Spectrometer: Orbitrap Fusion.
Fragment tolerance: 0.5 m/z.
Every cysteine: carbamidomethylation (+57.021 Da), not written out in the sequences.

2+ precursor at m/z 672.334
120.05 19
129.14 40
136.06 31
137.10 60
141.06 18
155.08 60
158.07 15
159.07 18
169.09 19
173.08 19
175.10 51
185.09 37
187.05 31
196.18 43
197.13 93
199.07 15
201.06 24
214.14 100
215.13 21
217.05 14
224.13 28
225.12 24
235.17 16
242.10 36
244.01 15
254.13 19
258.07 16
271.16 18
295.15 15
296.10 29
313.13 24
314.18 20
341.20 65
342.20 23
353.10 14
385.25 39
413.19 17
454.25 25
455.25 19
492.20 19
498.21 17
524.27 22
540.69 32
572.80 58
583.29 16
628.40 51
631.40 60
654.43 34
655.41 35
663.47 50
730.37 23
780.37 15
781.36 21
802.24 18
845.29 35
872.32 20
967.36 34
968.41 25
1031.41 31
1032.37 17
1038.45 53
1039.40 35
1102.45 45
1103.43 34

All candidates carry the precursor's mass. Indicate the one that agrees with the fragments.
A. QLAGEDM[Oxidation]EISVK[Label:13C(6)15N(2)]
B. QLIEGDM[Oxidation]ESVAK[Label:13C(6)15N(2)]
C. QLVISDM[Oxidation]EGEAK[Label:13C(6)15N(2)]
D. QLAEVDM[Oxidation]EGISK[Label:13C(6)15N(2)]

A fits best. Tally of matched b and y ions: 11 for A, 3 for B, 5 for C and 5 for D.

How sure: 0.99
Assignments: [(155.08, "y1"), (254.13, "y2"), (341.20, "y3"), (454.25, "y4"), (583.29, "y5"), (730.37, "y6"), (845.29, "y7"), (1031.41, "y9"), (1102.45, "y10"), (242.10, "b2"), (313.13, "b3"), (137.10, "y1-H2O"), (224.13, "b2-H2O"), (295.15, "b3-H2O"), (296.10, "b3-NH3"), (353.10, "b4-NH3"), (872.32, "b8-H2O"), (214.14, "a2"), (663.47, "parent-H2O²⁺"), (1032.37, "y9+i"), (1103.43, "y10+i")]